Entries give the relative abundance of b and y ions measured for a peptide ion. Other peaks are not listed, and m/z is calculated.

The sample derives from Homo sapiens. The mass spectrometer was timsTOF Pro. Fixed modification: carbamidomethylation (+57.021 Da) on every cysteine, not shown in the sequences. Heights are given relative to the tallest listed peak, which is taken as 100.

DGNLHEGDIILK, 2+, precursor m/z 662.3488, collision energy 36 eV
260.197	94	y2
287.099	80	b3
373.281	52	y3
486.365	43	y4
537.242	78	b5
601.392	45	y5
658.413	100	y6
666.284	22	b6
723.306	7	b7
787.456	86	y7
838.333	45	b8
924.515	18	y8
951.417	67	b9
1037.599	45	y9
1064.501	48	b10
1177.585	52	b11

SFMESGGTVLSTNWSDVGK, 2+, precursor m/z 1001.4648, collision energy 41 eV
303.203	99	y3
366.148	21	b3
495.191	96	b4
505.262	100	y5
582.223	73	b5
691.341	29	y6
797.313	47	b8
805.384	46	y7
896.382	38	b9
906.432	64	y8
993.464	75	y9
1009.466	62	b10
1096.498	16	b11
1106.548	21	y10
1205.616	54	y11
1507.739	36	y15

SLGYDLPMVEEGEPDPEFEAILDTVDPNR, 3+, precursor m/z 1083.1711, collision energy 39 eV
386.215	100	y3
421.208	36	b4
501.242	57	y4
600.310	51	y5
649.319	46	b6
701.358	41	y6
746.372	90	b7
808.402	33	y14++
816.385	81	y7
877.412	37	b8
914.442	46	y16++
929.469	90	y8
976.481	34	b9
1007.474	63	y18++
1042.553	50	y9
1071.995	52	y19++
1105.523	30	b10
1113.590	37	y10
1234.566	26	b11
1242.632	42	y11
1300.097	36	y23++
1420.630	30	b13

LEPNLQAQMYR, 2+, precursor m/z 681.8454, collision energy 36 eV
567.314	100	b5
668.318	70	y5
695.372	52	b6
796.377	36	y6
909.461	47	y7
1023.504	57	y8
1120.557	34	y9

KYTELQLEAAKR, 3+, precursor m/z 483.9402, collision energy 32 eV
287.669	100	y5++
374.251	54	y3
445.288	12	y4
522.256	69	b4
574.331	87	y5
635.340	24	b5
687.415	52	y6
763.398	86	b6
815.473	54	y7
928.557	13	y8
1005.525	39	b8
1057.600	20	y9